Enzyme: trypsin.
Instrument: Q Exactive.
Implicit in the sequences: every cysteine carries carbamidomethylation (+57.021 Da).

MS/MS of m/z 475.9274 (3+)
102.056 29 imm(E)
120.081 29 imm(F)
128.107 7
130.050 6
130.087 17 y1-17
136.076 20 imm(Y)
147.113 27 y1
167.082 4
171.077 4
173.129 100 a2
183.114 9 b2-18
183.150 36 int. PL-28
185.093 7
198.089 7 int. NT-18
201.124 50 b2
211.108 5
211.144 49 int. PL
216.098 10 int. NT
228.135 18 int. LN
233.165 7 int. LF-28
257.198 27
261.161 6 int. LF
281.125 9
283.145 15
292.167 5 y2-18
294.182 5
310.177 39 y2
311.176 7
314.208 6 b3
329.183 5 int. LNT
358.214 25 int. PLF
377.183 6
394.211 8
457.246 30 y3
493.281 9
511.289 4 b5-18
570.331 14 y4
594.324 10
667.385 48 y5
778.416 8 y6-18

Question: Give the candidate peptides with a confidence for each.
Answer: TVLNTTEPLFYK
Conf.: 99%